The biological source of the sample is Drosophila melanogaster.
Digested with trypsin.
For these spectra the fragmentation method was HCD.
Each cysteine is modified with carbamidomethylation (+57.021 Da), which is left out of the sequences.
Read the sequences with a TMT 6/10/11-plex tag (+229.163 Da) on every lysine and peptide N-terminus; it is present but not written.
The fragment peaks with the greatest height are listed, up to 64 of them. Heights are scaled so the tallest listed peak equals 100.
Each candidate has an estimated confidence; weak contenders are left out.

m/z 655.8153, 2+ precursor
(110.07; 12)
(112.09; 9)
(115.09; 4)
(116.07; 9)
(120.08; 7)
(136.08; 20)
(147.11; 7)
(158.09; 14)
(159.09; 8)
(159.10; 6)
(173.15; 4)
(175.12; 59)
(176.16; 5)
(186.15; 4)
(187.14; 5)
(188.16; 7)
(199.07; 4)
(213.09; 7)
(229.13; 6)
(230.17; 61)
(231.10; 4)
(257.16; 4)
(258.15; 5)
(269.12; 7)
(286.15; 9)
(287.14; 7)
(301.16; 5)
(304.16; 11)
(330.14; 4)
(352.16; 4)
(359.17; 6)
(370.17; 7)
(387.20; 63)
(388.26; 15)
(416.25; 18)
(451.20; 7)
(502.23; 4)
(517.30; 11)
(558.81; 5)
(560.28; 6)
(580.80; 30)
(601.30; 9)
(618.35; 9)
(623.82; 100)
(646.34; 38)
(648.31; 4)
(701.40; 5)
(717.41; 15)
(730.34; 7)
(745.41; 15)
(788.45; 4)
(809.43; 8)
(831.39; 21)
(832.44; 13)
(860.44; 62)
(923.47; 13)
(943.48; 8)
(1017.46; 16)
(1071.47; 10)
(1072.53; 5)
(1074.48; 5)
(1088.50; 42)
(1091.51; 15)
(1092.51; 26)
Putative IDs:
1. WTEVDM(ox)ER, very high
Molecular formula: C53[13C]4H88N13[15N]O19S
Monoisotopic mass: 1309.6175 Da
Precursor mass error: -1.1 ppm
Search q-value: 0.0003
Protein: Electron transfer flavoprotein-ubiquinone oxidoreductase (Etf-QO, Q7JWF1)
Residues: 46-53
Organism: Drosophila melanogaster
Precursor neutral mass: 1309.616 Da
Order not fixed by the main ion series: none
Fragment annotation: {"112.09": "imm(R-17)", "158.09": "y1-17", "159.09": "imm(W)", "175.12": "y1", "230.17": "whole tag", "286.15": "y2-18", "287.14": "y2-17", "304.16": "y2", "387.20": "y3-64", "388.26": "a1", "416.25": "b1", "451.20": "y3", "502.23": "y4-64", "517.30": "b2", "601.30": "y5-64", "618.35": "a3", "623.82": "p-64^2", "646.34": "b3", "717.41": "a4", "730.34": "y6-64", "745.41": "b4", "831.39": "y7-64", "832.44": "a5", "860.44": "b5", "943.48": "b6-64"}